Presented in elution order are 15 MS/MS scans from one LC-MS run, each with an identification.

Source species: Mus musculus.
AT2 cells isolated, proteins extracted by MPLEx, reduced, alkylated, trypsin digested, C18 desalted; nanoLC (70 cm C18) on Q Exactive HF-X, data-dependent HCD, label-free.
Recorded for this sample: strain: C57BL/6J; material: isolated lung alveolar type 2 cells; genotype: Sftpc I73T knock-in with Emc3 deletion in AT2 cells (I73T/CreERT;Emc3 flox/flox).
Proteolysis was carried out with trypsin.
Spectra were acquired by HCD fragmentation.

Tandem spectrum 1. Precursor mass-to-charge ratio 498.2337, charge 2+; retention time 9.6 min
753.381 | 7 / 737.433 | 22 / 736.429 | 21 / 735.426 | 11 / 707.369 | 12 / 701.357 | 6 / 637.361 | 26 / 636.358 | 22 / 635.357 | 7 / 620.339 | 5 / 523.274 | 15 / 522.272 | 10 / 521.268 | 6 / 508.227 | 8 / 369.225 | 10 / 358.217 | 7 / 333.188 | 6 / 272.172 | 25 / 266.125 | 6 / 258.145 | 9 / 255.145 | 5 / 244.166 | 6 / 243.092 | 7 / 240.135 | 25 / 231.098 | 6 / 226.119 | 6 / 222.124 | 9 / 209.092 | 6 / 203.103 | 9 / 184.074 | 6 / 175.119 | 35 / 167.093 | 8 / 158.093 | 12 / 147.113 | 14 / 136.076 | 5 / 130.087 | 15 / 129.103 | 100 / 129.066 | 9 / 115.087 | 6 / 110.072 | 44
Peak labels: 158.093: y1-NH3+; 175.119: y1+; 333.188: y3+; 620.339: y6+; 707.369: y7+
Match: QC[Carbamidomethyl]SSSLASR, 90%
Source protein: Periplakin (Ppl, Q9R269)
Observed mass: 994.453 Da

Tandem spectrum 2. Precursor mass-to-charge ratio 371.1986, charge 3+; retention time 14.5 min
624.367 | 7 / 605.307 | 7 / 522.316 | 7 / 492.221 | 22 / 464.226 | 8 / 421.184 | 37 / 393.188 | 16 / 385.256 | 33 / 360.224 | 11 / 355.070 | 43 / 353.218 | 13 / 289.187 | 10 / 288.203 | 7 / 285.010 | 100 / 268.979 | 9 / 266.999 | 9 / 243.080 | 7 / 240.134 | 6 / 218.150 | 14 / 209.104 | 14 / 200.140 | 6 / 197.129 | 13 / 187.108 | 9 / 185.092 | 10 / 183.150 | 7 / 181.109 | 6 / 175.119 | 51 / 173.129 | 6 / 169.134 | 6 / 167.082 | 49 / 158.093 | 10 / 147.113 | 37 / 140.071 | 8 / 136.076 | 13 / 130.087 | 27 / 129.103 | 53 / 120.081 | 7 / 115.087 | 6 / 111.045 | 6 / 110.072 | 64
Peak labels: 110.072: H immonium; 129.103: y1-H2O+; 130.087: y1-NH3+; 147.113: y1+; 200.140: y2-H2O+; 218.150: y2+; 289.187: y3+; 360.224: y4+; 421.184: b4-H2O+; 492.221: b5-H2O+; 605.307: b6-H2O+
Match: ETAHALEAAAK, 90%
Source protein: Coiled-coil domain-containing protein 141 (Ccdc141, E9Q8Q6)
Observed mass: 1110.574 Da

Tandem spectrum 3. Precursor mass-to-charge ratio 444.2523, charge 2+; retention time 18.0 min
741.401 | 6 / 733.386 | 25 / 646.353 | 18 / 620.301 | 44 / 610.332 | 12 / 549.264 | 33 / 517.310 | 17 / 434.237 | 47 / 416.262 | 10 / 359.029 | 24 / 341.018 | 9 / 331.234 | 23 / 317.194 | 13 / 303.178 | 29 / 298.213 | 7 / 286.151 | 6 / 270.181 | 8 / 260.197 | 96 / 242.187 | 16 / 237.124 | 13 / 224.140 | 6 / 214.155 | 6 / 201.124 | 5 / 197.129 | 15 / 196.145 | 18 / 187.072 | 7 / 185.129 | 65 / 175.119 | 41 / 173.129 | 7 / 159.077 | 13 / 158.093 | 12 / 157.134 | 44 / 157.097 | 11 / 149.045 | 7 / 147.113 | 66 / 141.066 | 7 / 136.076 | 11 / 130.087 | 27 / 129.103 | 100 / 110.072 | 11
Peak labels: 158.093: y1-NH3+; 175.119: y1+; 214.155: a2+; 224.140: b2-H2O+; 317.194: y3+; 416.262: y4+; 517.310: y5+; 646.353: y6+
Match: QLETVAAR, 90%
Source protein: Intraflagellar transport protein 172 homolog (Ift172, Q6VH22)
Observed mass: 886.490 Da

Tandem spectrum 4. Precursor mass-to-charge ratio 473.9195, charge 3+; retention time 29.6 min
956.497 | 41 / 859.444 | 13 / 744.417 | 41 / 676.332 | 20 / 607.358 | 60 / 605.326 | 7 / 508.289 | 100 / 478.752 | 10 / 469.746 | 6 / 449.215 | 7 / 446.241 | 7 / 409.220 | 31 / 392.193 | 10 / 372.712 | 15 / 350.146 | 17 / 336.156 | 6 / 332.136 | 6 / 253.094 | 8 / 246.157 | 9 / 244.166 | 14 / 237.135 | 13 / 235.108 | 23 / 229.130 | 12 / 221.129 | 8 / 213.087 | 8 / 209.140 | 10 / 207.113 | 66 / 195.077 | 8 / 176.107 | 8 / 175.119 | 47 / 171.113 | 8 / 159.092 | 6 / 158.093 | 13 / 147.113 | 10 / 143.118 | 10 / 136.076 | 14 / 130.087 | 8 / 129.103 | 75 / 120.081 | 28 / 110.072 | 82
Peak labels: 110.072: H immonium; 120.081: F immonium; 136.076: Y immonium; 158.093: y1-NH3+; 175.119: y1+; 207.113: int. SF-CO; 209.140: int. HV-CO; 213.087: int. PD; 229.130: y2-NH3+; 235.108: int. SF; 237.135: int. HV; 246.157: y2+; 253.094: int. DH; 336.156: int. SFT; 350.146: int. PDH; 372.712: y6++; 392.193: y3-NH3+; 409.220: y3+; 446.241: b4-H2O+; 449.215: int. PDHV; 469.746: y8-H2O++; 478.752: y8++; 508.289: y4+; 607.358: y5+; 676.332: b6+; 744.417: y6+; 859.444: y7+; 956.497: y8+
Match: KSFTPDHVVYAR, 99%
Source protein: Caveolae-associated protein 1 (Cavin1, O54724)
Observed mass: 1418.737 Da

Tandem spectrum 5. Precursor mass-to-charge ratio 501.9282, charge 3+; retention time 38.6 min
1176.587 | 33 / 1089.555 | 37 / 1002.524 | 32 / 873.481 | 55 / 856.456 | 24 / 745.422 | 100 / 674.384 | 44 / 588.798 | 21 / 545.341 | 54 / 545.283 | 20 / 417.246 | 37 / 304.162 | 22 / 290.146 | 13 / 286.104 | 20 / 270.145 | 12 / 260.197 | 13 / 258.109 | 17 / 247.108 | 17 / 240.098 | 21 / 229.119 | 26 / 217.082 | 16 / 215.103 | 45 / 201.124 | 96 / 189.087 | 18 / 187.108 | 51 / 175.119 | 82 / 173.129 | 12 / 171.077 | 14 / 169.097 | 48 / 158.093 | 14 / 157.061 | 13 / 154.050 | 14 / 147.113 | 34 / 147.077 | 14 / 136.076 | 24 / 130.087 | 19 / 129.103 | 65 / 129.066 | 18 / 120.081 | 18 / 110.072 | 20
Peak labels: 158.093: y1-NH3+; 173.129: int. LS-CO; 175.119: y1+; 187.108: a2+; 189.087: int. SE-CO; 201.124: int. LS; 215.103: b2+; 217.082: int. SE; 229.119: int. DL; 240.098: int. EQ-H2O; 258.109: int. EQ; 304.162: y2+; 417.246: y3+; 545.283: y9++; 545.341: y4+; 588.798: y10++; 674.384: y5+; 745.422: y6+; 856.456: y7-NH3+; 873.481: y7+; 1002.524: y8+; 1089.555: y9+; 1176.587: y10+
Match: VDLSSEQAEKLER, 99%
Source protein: Protein FAM98B (Fam98b, Q80VD1)
Observed mass: 1502.763 Da

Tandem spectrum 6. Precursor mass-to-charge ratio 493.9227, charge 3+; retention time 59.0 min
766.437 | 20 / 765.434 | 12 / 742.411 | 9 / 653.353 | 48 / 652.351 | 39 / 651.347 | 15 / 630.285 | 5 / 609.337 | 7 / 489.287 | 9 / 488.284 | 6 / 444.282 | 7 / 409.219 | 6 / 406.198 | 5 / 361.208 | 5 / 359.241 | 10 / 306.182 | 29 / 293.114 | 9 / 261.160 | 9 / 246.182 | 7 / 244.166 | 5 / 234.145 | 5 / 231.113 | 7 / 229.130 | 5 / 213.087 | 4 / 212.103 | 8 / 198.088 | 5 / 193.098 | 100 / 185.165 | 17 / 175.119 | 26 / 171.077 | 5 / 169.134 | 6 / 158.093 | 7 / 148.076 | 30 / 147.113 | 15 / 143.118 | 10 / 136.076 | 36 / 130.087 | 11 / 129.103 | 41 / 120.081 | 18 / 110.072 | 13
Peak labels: 120.081: F immonium; 158.093: y1-NH3+; 175.119: y1+; 409.219: y3+; 609.337: y5+; 630.285: b5+
Match: ERQESLQTVFSR, 90%
Source protein: Microtubule-actin cross-linking factor 1, isoforms 1/2/3/4 (Macf1, Q9QXZ0)
Observed mass: 1478.746 Da

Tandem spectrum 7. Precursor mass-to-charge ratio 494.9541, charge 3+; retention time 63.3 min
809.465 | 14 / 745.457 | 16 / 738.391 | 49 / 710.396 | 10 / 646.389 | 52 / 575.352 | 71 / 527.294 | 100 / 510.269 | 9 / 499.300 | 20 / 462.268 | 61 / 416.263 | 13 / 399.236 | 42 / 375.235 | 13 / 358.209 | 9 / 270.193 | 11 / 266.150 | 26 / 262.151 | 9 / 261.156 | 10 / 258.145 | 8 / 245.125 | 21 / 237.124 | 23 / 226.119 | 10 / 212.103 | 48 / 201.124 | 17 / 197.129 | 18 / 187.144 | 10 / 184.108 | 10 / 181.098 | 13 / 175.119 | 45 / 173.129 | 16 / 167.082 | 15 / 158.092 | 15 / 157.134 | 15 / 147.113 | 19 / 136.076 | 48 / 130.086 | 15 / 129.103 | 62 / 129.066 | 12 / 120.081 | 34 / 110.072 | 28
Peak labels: 158.092: y1-NH3+; 173.129: int. IS-CO; 175.119: y1+; 184.108: int. PN-CO; 201.124: int. IS; 212.103: int. PN; 226.119: int. QP; 245.125: y2-NH3+; 262.151: y2+; 270.193: b2+; 358.209: y3-NH3+; 375.235: y3+; 399.236: b3+; 462.268: y4+; 499.300: a4+; 510.269: b4-NH3+; 527.294: b4+; 575.352: y5+; 646.389: y6+; 710.396: a6+; 738.391: b6+; 745.457: y7+
Match: RLEQPNVAISLSR, 99%
Observed mass: 1481.840 Da

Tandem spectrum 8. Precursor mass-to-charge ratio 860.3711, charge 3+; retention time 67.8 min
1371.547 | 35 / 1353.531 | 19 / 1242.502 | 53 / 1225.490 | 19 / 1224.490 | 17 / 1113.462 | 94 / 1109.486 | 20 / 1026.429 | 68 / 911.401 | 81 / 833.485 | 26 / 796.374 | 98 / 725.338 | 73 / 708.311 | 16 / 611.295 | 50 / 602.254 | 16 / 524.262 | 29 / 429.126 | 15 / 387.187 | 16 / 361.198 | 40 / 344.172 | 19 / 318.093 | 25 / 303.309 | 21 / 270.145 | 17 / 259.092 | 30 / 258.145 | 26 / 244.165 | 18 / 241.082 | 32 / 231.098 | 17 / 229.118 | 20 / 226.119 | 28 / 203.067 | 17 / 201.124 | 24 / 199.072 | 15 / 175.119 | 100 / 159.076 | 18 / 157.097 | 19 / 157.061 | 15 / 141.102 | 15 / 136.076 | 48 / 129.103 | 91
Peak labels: 129.103: int. GV-CO; 136.076: Y immonium; 157.097: int. GV; 159.076: int. TG; 175.119: y1+; 201.124: int. VT; 203.067: int. SD; 229.118: int. VE; 231.098: int. EE-CO; 241.082: int. EE-H2O; 258.145: int. VTG; 259.092: int. EE; 318.093: int. SDD; 344.172: y2-NH3+; 361.198: y2+; 387.187: int. TGVE; 524.262: y3+; 611.295: y4+; 708.311: y5-NH3+; 725.338: y5+; 796.374: y6+; 911.401: y7+; 1026.429: y8+; 1109.486: b12+; 1113.462: y9+; 1224.490: y10-H2O+; 1225.490: y10-H2O+ isotope; 1242.502: y10+; 1353.531: y11-H2O+; 1371.547: y11+
Match: YGSGSGQQSVTGVEESDDANSYWR, 99%
Source protein: Stromal cell-derived factor 2-like protein 1 (Sdf2l1, Q9ESP1)
Observed mass: 2578.091 Da

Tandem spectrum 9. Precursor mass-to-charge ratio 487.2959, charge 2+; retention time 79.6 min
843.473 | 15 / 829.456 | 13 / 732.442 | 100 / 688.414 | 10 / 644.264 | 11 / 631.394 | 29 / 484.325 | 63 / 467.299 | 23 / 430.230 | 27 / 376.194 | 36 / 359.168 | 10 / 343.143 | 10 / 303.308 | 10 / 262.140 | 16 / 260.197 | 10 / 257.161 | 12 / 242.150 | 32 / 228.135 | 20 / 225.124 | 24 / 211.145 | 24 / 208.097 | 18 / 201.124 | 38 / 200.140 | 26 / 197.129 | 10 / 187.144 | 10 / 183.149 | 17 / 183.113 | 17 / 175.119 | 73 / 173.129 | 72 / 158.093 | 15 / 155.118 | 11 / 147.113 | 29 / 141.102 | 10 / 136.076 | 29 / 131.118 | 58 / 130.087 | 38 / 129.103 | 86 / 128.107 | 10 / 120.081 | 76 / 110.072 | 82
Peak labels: 120.081: F immonium; 158.093: y1-NH3+; 175.119: y1+; 225.124: b2-NH3+; 242.150: b2+; 257.161: y2-NH3+; 467.299: y4-NH3+; 484.325: y4+; 631.394: y5+; 732.442: y6+; 843.473: y7-NH3+
Match: LQTFPLVR, 99%
Source protein: Dynein axonemal light chain 4 (Dnal4, Q9DCM4)
Observed mass: 972.577 Da

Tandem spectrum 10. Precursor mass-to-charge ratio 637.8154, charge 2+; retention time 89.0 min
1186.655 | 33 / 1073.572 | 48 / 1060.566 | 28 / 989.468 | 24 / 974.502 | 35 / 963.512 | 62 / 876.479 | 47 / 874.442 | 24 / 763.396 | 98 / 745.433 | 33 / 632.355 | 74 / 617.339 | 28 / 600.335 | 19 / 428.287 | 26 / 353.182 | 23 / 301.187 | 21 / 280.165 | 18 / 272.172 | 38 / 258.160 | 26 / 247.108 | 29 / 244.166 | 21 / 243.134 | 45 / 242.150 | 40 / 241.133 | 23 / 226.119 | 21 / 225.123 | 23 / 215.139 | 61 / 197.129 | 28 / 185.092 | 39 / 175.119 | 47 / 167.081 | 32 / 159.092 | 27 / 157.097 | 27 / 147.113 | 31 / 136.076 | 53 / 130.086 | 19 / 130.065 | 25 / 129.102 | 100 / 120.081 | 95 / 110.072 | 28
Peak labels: 159.092: W immonium; 175.119: y1+; 258.160: a2+; 272.172: y2+; 874.442: y7+; 989.468: y8+
Match: WVDWTVSEPR, 90%
Source protein: Negative elongation factor D (Nelfcd, Q922L6)
Observed mass: 1273.616 Da

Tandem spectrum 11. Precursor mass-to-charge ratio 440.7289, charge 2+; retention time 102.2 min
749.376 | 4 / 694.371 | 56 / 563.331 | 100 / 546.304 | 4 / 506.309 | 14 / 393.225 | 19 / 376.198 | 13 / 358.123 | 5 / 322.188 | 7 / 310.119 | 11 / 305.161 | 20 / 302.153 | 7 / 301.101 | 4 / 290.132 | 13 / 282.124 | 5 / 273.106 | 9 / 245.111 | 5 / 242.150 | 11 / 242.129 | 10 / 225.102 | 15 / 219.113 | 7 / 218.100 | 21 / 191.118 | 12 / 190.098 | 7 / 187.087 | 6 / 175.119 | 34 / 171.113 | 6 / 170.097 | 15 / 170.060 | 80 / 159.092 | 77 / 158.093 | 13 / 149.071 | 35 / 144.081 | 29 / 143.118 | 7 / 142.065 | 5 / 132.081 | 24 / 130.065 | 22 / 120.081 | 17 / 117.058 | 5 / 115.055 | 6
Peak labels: 120.081: F immonium; 143.118: int. GI-CO; 158.093: y1-NH3+; 159.092: W immonium; 171.113: int. GI; 175.119: y1+; 191.118: int. AF-CO; 219.113: int. AF; 242.150: int. GIA; 290.132: a2+; 302.153: int. MGI; 305.161: y2-NH3+; 322.188: y2+; 376.198: y3-NH3+; 393.225: y3+; 506.309: y4+; 546.304: y5-NH3+; 563.331: y5+; 694.371: y6+
Match: WMGIAFR, 99%
Source protein: Heterogeneous nuclear ribonucleoprotein U-like protein 1 (Hnrnpul1, Q8VDM6)
Observed mass: 879.443 Da

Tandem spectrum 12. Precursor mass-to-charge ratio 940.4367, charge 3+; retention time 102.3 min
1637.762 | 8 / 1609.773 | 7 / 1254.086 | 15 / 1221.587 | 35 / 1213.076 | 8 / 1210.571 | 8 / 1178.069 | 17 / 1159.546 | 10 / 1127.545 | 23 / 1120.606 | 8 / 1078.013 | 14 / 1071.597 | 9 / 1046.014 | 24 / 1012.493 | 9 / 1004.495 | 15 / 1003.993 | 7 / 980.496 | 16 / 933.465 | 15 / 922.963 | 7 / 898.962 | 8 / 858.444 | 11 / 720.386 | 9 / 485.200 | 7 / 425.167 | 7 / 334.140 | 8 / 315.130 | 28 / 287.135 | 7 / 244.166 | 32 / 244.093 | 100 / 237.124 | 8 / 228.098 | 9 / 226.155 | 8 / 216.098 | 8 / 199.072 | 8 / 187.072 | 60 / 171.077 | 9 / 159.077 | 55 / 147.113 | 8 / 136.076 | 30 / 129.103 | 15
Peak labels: 129.103: y1-H2O+; 136.076: Y immonium; 147.113: y1+; 159.077: a2+; 187.072: b2+; 216.098: a3+; 226.155: y2-H2O+; 244.093: b3+; 244.166: y2+; 287.135: a4+; 315.130: b4+; 485.200: b6-H2O+; 1003.993: y16++; 1004.495: y16++ isotope
Match: DAGASTYM[Oxidation]YEFEYRPSFVSAMRPK, 85%
Source protein: Carboxylesterase 1D (Ces1d, Q8VCT4)
Observed mass: 2818.288 Da

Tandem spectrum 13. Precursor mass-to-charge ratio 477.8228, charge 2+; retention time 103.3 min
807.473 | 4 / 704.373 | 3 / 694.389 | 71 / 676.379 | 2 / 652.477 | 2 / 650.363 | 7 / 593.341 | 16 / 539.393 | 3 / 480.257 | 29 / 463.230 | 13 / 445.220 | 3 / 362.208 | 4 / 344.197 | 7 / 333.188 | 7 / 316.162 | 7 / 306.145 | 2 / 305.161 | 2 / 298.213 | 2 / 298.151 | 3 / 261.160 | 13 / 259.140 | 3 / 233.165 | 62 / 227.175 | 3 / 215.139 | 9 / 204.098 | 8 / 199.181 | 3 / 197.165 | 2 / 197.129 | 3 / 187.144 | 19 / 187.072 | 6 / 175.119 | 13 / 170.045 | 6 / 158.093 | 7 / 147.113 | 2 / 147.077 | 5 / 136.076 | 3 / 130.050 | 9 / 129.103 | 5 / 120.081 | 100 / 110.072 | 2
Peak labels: 130.050: y1-NH3+; 147.077: y1+; 187.072: y2-NH3+; 204.098: y2+; 539.393: b5+; 652.477: b6+
Match: KLLLAIVGQ, 90%
Source protein: Annexin A7 (Anxa7, Q07076)
Observed mass: 953.631 Da
Another precursor seems to contribute: FITIFGTR (2+, m/z 477.78): 175.119: y1+; 261.160: b2+; 333.188: y3+; 362.208: b3+; 480.257: y4+; 593.341: y5+; 694.389: y6+; 807.473: y7+

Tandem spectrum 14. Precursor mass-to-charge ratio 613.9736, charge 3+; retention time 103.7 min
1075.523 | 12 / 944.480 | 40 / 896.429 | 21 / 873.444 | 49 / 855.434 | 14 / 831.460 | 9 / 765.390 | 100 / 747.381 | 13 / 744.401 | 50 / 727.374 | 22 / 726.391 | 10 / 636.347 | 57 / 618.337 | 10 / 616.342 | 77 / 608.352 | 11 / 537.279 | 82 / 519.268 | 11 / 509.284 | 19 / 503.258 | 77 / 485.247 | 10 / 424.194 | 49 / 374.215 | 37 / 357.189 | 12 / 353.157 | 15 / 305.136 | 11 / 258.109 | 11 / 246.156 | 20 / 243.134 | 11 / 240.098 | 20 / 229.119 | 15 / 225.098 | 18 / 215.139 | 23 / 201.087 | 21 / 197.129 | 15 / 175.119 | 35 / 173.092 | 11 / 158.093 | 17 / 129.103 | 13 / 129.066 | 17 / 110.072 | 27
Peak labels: 110.072: H immonium; 158.093: y1-NH3+; 173.092: int. AE-CO; 175.119: y1+; 201.087: int. AE; 215.139: int. LE-CO; 225.098: b2+; 229.119: int. VE; 240.098: int. EQ-H2O; 243.134: int. LE; 246.156: y2+; 258.109: int. EQ; 353.157: b3+; 357.189: y3-NH3+; 374.215: y3+; 424.194: b4+; 485.247: y4-H2O+; 503.258: y4+; 509.284: a5+; 519.268: b5-H2O+; 537.279: b5+; 608.352: a6+; 616.342: y5+; 618.337: b6-H2O+; 636.347: b6+; 726.391: y6-H2O+; 727.374: y6-NH3+; 744.401: y6+; 747.381: b7-H2O+; 765.390: b7+; 855.434: y7-H2O+; 873.444: y7+; 896.429: b8+; 944.480: y8+; 1075.523: y9+
Match: HSQALVEMAEQLEQAR, 99%
Source protein: Myosin-14 (Myh14, Q6URW6)
Observed mass: 1838.899 Da

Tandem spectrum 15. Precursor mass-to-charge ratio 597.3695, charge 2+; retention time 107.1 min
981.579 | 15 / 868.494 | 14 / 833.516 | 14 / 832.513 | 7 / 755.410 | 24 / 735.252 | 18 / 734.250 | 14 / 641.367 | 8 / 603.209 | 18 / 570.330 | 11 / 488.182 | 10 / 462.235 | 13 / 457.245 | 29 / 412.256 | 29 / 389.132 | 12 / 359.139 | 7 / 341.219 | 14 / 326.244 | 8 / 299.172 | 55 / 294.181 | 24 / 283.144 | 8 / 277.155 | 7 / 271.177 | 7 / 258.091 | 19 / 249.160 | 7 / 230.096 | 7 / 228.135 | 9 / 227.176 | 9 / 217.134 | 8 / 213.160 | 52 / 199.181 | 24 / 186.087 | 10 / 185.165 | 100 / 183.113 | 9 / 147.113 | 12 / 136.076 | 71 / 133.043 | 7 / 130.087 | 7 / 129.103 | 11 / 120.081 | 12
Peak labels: 120.081: F immonium; 129.103: y1-H2O+; 130.087: y1-NH3+; 136.076: Y immonium; 147.113: y1+; 185.165: a2+; 186.087: int. NA; 199.181: int. LI-CO; 213.160: b2+; 227.176: int. LI; 228.135: int. IN; 277.155: y2-NH3+; 294.181: y2+; 299.172: int. INA; 326.244: b3+; 341.219: int. LIN; 412.256: int. LINA; 457.245: y3+; 462.235: int. NALY; 570.330: y4+; 641.367: y5+; 755.410: y6+; 868.494: y7+; 981.579: y8+
Match: LVLINALYFK, 99%
Source protein: Leukocyte elastase inhibitor (Serpinb9, O08797)
Observed mass: 1192.724 Da